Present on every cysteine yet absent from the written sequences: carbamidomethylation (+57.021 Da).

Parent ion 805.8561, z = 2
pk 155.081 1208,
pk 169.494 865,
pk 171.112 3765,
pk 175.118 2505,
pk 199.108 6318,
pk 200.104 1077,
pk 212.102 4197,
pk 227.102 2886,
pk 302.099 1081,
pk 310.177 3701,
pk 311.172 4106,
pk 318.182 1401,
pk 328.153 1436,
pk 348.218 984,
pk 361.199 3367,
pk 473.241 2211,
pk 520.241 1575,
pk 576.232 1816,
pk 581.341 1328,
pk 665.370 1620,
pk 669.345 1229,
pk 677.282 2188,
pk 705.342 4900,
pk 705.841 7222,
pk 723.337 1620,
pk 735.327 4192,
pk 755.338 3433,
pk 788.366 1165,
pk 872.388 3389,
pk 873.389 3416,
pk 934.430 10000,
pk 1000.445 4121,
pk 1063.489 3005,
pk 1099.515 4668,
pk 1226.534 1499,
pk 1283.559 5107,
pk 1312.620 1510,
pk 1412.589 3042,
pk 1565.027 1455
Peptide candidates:
1. TPEGYEPNSYYYK - 0.99
Modifications: none | Share of listed intensity explained: 49% | Bonds covered: 9 of 12 | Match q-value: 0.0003 | Species: Aquifex aeolicus
What each peak is: 171.112 a2 | 199.108 b2 | 212.102 internal PN | 227.102 internal PE | 310.177 y2 | 328.153 b3 | 473.241 y3 | 576.232 internal PEGYE | 677.282 b6 | 723.337 y5 | 755.338 y12²⁺ | 934.430 y7 | 1063.489 y8 | 1226.534 y9 | 1283.559 y10 | 1412.589 y11

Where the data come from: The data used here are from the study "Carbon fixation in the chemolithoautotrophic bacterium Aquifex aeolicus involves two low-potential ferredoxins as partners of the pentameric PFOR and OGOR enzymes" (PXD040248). Source organism: Aquifex aeolicus. Sample conditions: strain: VF5; material: cells; medium: SME mineral medium with thiosulfate under H2/CO2; time: late exponential phase; extract: total protein extract (5% SDS), S-Trap digestion. Protease used: trypsin. Spectra from Q Exactive, fragmentation method HCD.